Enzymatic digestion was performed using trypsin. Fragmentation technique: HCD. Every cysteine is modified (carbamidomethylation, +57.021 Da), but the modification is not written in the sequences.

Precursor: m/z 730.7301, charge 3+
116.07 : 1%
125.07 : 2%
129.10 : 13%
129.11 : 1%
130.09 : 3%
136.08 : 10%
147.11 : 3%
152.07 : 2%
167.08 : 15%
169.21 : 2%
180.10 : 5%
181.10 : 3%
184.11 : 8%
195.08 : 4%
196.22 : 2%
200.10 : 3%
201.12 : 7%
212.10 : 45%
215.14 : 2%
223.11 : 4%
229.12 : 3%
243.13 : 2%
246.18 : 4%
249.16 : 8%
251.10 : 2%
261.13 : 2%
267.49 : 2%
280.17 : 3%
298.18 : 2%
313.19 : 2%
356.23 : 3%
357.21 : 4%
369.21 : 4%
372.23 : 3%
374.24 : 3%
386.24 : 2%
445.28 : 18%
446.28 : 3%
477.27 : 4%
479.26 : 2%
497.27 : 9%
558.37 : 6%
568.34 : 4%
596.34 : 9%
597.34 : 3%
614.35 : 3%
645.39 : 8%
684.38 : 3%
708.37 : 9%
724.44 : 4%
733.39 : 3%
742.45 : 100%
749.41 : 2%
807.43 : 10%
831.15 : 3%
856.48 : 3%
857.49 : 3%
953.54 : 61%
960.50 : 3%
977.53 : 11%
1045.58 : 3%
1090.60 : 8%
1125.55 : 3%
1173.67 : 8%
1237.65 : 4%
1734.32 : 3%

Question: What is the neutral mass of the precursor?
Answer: The m/z less the proton mass (1.00728), all multiplied by 3, is 2189.168 Da.

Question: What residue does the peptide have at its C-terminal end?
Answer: Lysine [K].

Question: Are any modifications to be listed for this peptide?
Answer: Yes, oxidation on M10.

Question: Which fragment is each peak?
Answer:
y1 +K: 147.11
y2 +V: 246.18
y3 +Q: 374.24
y4 +A: 445.28
y6 +SL: 645.39
y7 +P: 742.45
y8 +N: 856.48
y9 +P: 953.54
y9^2: 477.27
b2^2 +KK: 129.10
b8: 977.53
b10 +LM(ox): 1237.65
y1-17: 130.09
y3-18: 356.23
y3-17: 357.21
y7-18: 724.44
b5-18: 568.34
b8-17: 960.50
int. PN-28: 184.11
int. AQ: 200.10
int. SL: 201.12
int. PN: 212.10
int. LE-28: 215.14
int. SY-28: 223.11
int. LD: 229.12
int. LE: 243.13
int. SY: 251.10
int. LM(ox): 261.13
int. PSL-18: 280.17
int. PSL: 298.18
int. LAQ: 313.19
int. PSLA: 369.21
int. PSLAQ: 497.27
int. PSLAQV: 596.34
immonium Y: 136.08

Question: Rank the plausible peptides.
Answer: KKLESYLDLM(ox)PNPSLAQVK [high]